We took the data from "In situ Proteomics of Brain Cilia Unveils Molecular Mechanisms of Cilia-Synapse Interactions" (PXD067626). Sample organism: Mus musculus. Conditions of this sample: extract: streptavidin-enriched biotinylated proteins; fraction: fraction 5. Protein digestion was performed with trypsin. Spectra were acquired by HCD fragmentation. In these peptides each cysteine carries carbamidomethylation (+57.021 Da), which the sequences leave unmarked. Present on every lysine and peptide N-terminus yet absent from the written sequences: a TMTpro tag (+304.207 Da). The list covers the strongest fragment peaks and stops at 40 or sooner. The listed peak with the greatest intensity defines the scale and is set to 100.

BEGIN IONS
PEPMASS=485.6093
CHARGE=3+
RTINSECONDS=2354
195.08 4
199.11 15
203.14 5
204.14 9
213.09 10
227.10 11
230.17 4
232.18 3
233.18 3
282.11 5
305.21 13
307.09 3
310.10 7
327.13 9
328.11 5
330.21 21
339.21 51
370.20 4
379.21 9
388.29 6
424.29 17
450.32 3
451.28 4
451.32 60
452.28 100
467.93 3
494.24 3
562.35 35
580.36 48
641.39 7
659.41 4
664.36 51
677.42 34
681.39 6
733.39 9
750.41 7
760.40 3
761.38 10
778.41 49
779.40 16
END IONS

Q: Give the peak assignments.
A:
y(1) +K: 451.32
y(2) +E: 580.36
y(3) +P: 677.42
y(3) 2+: 339.21
b(1) +F: 452.28
b(3) +PD: 664.36
b(4) +N: 778.41
y(2)-H2O: 562.35
y(3)-H2O: 659.41
y(3)-H2O 2+: 330.21
b(4)-H2O: 760.40
b(4)-NH3: 761.38
a(1): 424.29
a(4): 750.41
internal PE-CO: 199.11
internal PD: 213.09
internal PE: 227.10
internal PDN: 327.13
intact tag: 305.21

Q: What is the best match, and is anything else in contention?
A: FPDNPEK
Confidence: 0.99
Could also be: none in contention